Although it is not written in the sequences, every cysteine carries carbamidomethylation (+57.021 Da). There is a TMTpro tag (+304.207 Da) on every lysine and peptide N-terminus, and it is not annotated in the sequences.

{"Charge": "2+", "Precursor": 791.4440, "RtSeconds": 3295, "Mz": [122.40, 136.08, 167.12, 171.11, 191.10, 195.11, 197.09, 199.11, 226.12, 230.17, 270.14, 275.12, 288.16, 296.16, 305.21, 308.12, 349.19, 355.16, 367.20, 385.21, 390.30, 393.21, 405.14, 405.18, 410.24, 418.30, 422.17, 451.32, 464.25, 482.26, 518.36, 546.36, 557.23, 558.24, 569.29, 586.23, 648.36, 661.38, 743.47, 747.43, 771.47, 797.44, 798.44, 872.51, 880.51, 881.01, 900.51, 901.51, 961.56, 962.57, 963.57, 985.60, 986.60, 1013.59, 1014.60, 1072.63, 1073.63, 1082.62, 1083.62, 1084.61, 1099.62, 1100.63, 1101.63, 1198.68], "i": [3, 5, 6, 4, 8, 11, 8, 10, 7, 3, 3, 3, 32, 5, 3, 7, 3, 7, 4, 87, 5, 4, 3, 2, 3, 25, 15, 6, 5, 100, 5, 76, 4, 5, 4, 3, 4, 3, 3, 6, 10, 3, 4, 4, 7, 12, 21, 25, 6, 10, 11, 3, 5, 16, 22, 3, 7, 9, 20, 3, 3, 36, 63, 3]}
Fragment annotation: 191.10 y2, 288.16 y3, 385.21 y4, 482.26 y5, 569.29 y6, 418.30 b1, 546.36 b2, 771.47 b4, 900.51 b5, 1013.59 b6, 1100.63 b7, 270.14 y3-H2O, 367.20 y4-H2O, 464.25 y5-H2O, 1082.62 b7-H2O, 390.30 a1, 518.36 a2, 743.47 a4, 872.51 a5, 985.60 a6, 1072.63 a7, 167.12 PP-CO internal, 171.11 PT-CO internal, 195.11 PP internal, 199.11 PT internal, 226.12 QP internal, 296.16 PPT internal, 355.16 PQE internal, 393.21 PPPT internal, 305.21 tag ion
Putative IDs:
#1 LQPQEISPPPTA (confidence 0.99)
Modifications: only the fixed ones | Calculated mass: 1580.8735 Da | Precursor mass error: -0.0 ppm | Matched intensity: 64% | Organism: Mus musculus | Neutral mass: 1580.873 Da

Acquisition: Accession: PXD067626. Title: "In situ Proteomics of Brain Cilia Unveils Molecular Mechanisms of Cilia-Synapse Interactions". The sample originates from Mus musculus. Experimental condition: extract: streptavidin-enriched biotinylated proteins; fraction: fraction 4. Enzyme: trypsin. Peptide fragmentation: HCD.